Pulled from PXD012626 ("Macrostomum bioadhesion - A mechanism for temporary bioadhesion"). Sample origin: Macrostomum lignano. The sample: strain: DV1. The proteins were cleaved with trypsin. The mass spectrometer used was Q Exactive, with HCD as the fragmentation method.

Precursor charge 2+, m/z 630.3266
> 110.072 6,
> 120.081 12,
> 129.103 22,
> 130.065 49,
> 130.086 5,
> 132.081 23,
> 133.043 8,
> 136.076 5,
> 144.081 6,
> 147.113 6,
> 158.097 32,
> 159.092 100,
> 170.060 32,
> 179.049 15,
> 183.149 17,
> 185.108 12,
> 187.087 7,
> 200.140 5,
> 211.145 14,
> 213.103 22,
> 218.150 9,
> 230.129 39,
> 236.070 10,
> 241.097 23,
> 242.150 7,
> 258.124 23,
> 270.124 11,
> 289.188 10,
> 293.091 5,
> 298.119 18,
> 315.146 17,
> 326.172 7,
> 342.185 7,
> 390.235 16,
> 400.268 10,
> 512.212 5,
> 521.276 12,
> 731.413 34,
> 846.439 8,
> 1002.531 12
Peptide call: WAGVDPLMTAAK
How sure: confident, 99%
Molecular formula: C57H90N14O16S
Calculated monoisotopic mass: 1258.6380 Da
Mass error: +0.5 ppm
Bonds covered: 9 of 11
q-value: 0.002
Termini: one end was not made by the enzyme
Residues the ladder does not order: W1-A2, P6-L7
What each peak is: y1-H2O 129.103, y1-NH3 130.086, y1 147.113, immonium W 159.092, PL-CO internal 183.149, y2-H2O 200.140, PL internal 211.145, y2 218.150, a2 230.129, b2 258.124, y3 289.188, b3 315.146, DPL internal 326.172, PLM internal 342.185, y4 390.235, y5 521.276, y7 731.413, y8 846.439, y10 1002.531